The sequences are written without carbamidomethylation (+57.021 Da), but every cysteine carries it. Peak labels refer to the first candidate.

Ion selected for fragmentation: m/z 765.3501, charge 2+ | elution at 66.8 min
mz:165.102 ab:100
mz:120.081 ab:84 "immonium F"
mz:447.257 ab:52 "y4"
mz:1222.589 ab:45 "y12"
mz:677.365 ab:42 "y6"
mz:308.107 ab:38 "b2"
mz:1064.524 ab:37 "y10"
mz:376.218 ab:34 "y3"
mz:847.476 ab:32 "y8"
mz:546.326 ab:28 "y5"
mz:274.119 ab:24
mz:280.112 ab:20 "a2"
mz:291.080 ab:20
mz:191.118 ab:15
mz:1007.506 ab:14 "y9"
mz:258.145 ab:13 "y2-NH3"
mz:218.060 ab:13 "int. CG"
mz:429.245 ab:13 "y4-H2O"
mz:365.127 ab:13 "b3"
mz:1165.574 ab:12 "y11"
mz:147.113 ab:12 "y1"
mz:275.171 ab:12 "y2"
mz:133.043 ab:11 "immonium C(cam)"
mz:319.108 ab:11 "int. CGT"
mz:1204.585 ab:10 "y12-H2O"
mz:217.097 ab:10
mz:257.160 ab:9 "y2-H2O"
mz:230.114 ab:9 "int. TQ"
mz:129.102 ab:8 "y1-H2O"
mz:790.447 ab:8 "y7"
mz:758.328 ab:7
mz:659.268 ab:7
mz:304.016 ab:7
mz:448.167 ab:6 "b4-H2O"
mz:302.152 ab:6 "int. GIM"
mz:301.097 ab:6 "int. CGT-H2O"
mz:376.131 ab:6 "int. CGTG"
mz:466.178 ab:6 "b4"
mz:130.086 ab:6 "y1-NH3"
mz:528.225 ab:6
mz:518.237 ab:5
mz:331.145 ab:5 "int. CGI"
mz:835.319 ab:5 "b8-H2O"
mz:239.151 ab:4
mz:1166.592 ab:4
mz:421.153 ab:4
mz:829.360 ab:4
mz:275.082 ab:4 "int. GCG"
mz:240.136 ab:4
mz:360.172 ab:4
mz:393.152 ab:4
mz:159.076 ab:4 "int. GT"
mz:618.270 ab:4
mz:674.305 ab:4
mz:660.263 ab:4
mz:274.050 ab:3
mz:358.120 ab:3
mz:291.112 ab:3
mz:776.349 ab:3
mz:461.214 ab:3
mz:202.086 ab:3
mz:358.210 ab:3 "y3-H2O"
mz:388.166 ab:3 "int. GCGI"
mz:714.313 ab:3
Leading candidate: FCGTGCGIMVATQK
P(correct): 99%
Modifications: only the fixed ones; Formula: C63H104N18O20S3; Precursor error: +1.3 ppm; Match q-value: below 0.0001; From protein: Nitrate reductase (napA, A0AAI8QH72); Protein's organism: Helicobacter cinaedi

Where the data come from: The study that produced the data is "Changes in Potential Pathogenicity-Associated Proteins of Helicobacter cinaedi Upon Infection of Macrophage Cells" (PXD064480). The sample was obtained from Helicobacter cinaedi CCUG 18818 = ATCC BAA-847. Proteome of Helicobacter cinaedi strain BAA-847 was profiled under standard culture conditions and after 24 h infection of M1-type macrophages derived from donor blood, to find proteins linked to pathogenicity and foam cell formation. Sample details: strain: ATCC BAA-847. Protease used: trypsin. The spectra were recorded on Q Exactive HF.